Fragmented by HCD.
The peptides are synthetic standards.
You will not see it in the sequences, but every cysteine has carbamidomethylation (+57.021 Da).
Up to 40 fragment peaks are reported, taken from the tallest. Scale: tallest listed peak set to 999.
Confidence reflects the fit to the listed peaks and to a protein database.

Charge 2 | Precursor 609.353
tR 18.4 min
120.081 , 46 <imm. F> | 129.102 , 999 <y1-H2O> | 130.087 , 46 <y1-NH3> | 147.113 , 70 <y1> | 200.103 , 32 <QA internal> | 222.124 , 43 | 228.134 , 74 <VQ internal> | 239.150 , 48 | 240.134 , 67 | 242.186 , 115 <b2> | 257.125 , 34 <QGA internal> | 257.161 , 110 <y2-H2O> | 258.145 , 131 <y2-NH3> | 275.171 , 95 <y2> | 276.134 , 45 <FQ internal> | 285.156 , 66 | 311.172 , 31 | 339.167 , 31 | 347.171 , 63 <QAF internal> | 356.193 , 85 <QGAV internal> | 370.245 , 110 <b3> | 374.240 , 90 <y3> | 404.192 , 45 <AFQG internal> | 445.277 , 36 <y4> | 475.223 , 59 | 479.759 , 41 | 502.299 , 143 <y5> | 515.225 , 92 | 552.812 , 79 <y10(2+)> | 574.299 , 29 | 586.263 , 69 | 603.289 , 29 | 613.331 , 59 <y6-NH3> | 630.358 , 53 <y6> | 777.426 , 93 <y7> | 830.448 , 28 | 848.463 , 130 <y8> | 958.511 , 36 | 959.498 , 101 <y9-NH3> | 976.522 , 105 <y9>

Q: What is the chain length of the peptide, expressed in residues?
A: Number of residues: 11.

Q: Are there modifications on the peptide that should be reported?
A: No, none to report.

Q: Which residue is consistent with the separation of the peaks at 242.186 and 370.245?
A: With a residue mass of 128.059, glutamine (Q) matches the gap of 128.059.

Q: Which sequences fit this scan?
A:
1) IKQAFQGAVQK: 99%